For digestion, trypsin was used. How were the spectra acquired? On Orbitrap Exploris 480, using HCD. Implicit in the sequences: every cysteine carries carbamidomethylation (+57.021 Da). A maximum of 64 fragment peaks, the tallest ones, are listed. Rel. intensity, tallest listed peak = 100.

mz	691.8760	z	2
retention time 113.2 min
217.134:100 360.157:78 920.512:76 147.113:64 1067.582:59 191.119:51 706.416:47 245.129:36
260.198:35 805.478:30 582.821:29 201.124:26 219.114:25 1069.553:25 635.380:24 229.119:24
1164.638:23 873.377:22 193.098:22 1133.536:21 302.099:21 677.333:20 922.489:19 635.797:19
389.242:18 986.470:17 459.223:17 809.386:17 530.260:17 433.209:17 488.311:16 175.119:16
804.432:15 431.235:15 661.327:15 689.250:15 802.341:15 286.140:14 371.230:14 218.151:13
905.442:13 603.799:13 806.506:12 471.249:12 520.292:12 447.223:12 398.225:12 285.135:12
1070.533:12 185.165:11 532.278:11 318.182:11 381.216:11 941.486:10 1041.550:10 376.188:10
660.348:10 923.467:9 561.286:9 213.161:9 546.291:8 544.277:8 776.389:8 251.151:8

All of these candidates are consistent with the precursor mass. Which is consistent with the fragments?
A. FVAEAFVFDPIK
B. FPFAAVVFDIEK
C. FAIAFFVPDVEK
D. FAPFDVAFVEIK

Option D.

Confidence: fairly high, 90%
Assigned peaks: {"147.113": "y1", "191.119": "a2", "219.114": "b2", "260.198": "y2", "286.140": "int. DVA", "318.182": "int. VAF", "360.157": "int. PFD", "371.230": "y3-H2O", "376.188": "int. FVE", "389.242": "y3", "433.209": "int. FDVA", "447.223": "int. AFVE", "459.223": "int. PFDV", "488.311": "y4", "530.260": "int. PFDVA", "582.821": "y10++", "635.380": "y5", "677.333": "b6", "706.416": "y6", "805.478": "y7", "920.512": "y8", "1067.582": "y9", "1164.638": "y10"}